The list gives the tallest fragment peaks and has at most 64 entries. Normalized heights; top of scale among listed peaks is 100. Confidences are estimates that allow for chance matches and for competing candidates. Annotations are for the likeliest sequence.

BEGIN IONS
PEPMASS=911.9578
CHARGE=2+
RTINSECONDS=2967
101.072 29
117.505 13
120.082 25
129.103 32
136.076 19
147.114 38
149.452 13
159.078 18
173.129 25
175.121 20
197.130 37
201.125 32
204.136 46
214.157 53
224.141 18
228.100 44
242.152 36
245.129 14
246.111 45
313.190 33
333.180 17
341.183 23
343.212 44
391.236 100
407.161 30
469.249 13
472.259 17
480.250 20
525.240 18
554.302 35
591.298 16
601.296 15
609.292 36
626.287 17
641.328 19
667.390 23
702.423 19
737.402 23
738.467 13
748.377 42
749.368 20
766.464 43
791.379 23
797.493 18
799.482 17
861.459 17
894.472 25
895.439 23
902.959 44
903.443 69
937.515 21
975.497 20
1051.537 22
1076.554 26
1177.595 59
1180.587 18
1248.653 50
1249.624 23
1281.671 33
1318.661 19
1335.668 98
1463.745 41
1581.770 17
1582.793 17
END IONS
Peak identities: 147.11 (y1), 204.14 (y2), 333.18 (y3), 480.25 (y4), 609.29 (y5), 737.40 (y6), 937.52 (y8), 469.25 (y8^2+), 1051.54 (y9), 1180.59 (y10), 641.33 (y11^2+), 1581.77 (y14), 791.38 (y14^2+), 242.15 (b2), 313.19 (b3), 129.10 (y1-18), 224.14 (b2-18), 525.24 (b5-17), 626.29 (b6-17), 101.07 (a1), 214.16 (a2), 902.96 (parent-18^2+), 903.44 (parent-17^2+), 120.08 (imm(F))
Possible identities:
1. QLANDTENSIKEFEGK (low)
2. QLANDTENSLKEFEGK (low)
Mass alone cannot separate the I and L versions.
Precursor neutral mass: 1821.901 Da

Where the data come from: The biological material was derived from Saccharomyces cerevisiae. Recorded for this sample: material: mitochondria; genotype: wild type; method: Orbitrap Exploris 480, DDA positive mode. The proteins were cleaved with trypsin. Fragmentation = HCD.